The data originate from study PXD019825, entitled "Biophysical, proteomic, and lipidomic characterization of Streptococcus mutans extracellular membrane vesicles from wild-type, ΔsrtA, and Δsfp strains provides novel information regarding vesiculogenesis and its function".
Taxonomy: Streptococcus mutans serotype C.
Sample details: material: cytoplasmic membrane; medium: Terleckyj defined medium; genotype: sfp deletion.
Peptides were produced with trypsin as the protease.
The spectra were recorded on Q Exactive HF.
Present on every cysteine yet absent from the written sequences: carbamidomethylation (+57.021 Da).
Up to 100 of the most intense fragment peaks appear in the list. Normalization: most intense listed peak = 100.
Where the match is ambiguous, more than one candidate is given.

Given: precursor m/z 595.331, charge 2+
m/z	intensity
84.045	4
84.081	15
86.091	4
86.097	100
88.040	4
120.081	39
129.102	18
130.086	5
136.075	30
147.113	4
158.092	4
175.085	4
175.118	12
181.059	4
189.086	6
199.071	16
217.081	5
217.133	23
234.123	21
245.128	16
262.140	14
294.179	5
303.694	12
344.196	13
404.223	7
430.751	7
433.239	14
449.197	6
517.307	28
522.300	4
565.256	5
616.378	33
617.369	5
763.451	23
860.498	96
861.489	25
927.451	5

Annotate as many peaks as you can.
175.118: y1 +R
404.223: y4 +ASA
517.307: y5 +L
616.378: y6 +V
763.451: y7 +F
860.498: y8 +P
430.751: y8++
217.081: b2 +ES
158.092: y1-NH3
522.300: y10-NH3++
199.071: b2-H2O
189.086: a2
217.133: internal PF-CO
245.128: internal PF
344.196: internal PFV
84.045: E-H2O immonium
86.097: L/I immonium
120.081: F immonium

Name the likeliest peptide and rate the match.
ESIPFVLASAR, 99%

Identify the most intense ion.
The ion at m/z 86.097 is L/I immonium, corresponding to the immonium ion of leucine or isoleucine.

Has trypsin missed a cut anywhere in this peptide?
Missed cleavages: none.

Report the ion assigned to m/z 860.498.
Ion: y8. m/z: 860.498. Corresponds to the last 8 residues (PFVLASAR), charge 1+.